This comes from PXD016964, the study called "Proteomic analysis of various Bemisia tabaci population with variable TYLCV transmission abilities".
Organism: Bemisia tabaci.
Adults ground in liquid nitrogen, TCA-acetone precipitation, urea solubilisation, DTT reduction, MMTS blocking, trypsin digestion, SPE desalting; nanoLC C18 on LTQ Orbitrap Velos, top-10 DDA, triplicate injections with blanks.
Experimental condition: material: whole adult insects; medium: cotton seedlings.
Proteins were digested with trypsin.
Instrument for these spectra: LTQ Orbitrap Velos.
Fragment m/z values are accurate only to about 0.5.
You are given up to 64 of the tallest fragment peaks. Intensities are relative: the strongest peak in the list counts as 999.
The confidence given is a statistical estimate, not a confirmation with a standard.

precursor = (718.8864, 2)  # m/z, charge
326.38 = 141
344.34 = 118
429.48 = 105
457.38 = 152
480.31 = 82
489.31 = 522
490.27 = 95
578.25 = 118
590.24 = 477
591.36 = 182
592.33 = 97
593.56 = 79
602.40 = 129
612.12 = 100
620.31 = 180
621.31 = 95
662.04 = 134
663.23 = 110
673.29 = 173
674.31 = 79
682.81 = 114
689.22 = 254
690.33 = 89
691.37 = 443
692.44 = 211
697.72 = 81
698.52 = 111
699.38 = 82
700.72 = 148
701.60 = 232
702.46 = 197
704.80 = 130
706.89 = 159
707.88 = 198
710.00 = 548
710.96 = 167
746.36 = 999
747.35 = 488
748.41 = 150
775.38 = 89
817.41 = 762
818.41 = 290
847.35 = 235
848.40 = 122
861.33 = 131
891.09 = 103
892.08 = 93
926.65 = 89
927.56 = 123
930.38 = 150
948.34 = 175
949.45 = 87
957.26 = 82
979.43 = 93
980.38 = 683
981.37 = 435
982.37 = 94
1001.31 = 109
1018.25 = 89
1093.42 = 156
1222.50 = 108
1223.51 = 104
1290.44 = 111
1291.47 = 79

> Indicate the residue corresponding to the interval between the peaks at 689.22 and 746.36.
The step is 57.14; glycine (G) has residue mass 57.02 and matches it.

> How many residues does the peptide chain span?
13 residues long.

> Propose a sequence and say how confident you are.
  ITEIYAGVTDVQK (prob. 99%)

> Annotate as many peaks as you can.
746.36 (y7), 817.41 (y8), 980.38 (y9), 710.00 (parent-H2O^2+), 489.31 (y4), 747.35 (y7 isotope), 590.24 (y5), 691.37 (b6), 981.37 (y9 isotope), 818.41 (y8 isotope), 689.22 (y6), 847.35 (b8), 692.44 (b6 isotope), 591.36 (y5 isotope), 620.31 (b5), 948.34 (b9), 673.29 (b6-H2O), 1093.42 (y10), 457.38 (b4), 930.38 (b9-H2O), 602.40 (b5-H2O), 848.40 (b8 isotope), 344.34 (b3), 1290.44 (b12), 1222.50 (y11), 1223.51 (y11 isotope), 490.27 (y4 isotope), 621.31 (b5 isotope), 690.33 (y6 isotope), 949.45 (b9 isotope), 1291.47 (b12 isotope), 674.31 (b6-H2O isotope)

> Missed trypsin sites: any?
Zero missed sites.